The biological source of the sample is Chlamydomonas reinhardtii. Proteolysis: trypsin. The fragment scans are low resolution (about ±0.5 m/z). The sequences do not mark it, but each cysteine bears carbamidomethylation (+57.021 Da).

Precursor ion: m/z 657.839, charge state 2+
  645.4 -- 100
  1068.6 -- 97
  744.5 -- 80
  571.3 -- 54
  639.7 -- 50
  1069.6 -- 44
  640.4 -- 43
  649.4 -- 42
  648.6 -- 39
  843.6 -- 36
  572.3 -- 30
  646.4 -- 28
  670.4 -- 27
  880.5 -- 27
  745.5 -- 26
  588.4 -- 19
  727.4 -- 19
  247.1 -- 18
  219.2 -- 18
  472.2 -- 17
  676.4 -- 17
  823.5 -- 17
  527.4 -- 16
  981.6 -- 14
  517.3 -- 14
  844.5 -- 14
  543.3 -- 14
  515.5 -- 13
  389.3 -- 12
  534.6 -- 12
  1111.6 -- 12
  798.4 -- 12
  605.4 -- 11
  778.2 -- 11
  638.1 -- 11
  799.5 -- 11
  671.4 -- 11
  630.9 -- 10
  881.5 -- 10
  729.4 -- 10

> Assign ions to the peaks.
y4	389.3
y5 +Q	517.3
y6 +A	588.4
y7 +G	645.4
y8 +V	744.5
y9 +V	843.6
y10²⁺ +W	515.5
b4	472.2
b5 +V	571.3
b6 +V	670.4
b7 +G	727.4
b8 +A	798.4
b11 +QNA	1111.6
a5	543.3
prec-H2O²⁺	648.6
y7+i	646.4
b6+i	671.4
y8+i	745.5
y9+i	844.5

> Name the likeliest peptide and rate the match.
GDLWVVGAQNAGK
Posterior probability: 99%

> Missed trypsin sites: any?
None.